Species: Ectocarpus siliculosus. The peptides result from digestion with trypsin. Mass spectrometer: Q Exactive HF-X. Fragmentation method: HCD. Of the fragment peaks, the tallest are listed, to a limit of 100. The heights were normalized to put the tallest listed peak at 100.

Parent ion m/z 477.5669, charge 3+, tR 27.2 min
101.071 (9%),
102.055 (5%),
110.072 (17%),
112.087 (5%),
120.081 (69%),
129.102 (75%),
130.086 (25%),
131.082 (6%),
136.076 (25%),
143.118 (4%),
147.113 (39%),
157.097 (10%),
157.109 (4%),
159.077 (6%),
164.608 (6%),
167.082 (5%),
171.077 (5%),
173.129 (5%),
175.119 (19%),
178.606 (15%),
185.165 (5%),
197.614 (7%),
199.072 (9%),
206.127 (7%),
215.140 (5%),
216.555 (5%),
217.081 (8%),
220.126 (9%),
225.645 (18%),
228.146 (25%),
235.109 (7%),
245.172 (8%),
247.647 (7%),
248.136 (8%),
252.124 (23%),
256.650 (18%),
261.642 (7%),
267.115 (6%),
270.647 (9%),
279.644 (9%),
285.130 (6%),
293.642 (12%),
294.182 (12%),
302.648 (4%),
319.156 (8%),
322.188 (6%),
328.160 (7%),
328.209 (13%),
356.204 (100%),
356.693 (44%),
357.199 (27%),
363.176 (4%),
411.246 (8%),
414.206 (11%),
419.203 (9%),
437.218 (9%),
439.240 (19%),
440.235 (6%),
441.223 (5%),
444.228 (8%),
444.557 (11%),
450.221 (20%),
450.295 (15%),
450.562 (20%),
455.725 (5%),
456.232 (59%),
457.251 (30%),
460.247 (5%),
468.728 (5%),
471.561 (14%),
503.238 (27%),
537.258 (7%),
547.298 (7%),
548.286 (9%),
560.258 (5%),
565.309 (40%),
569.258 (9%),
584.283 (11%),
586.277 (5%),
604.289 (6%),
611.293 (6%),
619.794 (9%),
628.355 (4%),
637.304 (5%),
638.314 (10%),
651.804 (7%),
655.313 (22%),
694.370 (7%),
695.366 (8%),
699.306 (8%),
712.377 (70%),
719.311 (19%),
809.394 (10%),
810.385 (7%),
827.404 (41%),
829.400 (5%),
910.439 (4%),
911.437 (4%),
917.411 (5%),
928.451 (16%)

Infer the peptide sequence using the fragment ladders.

Precursor record: m/z 477.5669 | charge 3+ | neutral mass 1429.679 Da.

y-ion series, C-terminus onward, starting at 19.018 (water plus a proton):
y1 147.113: +128.095 = K
y2 294.182: +147.069 = F
y4 565.309: +271.127 = a gap (could be D + R, in either order)
y5 712.377: +147.068 = F
y6 827.404: +115.027 = D
y7 928.451: +101.047 = T
MH+ minus the last y ion: 502.24 = residues left unassigned

The b series goes from the N-terminus, and its starting value is a proton (1.007):
b2 228.146: +227.139 = a gap (could be A + R, or L/I + N, or Q + V, in either order)
b3 356.204: +128.058 = Q
b4 503.238: +147.034 = M(+15.99)
b5 604.289: +101.051 = T
b6 719.311: +115.022 = D

Sequence with mass gaps: [gap 227.139]QM(ox)TDF[gap 271.127]FK.

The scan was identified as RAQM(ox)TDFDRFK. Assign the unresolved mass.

227.139: RA, 227.138 by calculation
271.127: DR, 271.128 by calculation
The peptide's calculated mass is 1429.677 Da.

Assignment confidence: 0.99
Explained peaks:
101.071,Imm-Q
112.087,Imm-R-NH3
120.081,Imm-F
129.102,y1-H2O
130.086,y1-NH3
147.113,y1
178.606,b3^2+
199.072,int. TD-H2O
217.081,int. TD
225.645,y3^2+
228.146,b2
252.124,b4^2+
293.642,b5-H2O^2+
294.182,y2
302.648,b5^2+
328.209,a3
356.204,b3
356.693,y5^2+
414.206,y6^2+
419.203,int. FDR
439.240,b4-CH4SO
455.725,y7-H2O^2+
456.232,p-CH4SO^3+
471.561,p-H2O^3+
503.238,b4
547.298,y4-H2O
548.286,y4-NH3
560.258,b9-H2O^2+
565.309,y4
569.258,b9^2+
586.277,b5-H2O
604.289,b5
655.313,b6-CH4SO
694.370,y5-H2O
712.377,y5
719.311,b6
809.394,y6-H2O
810.385,y6-NH3
827.404,y6
910.439,y7-H2O
911.437,y7-H2O M+1
917.411,b8-CH4SO
928.451,y7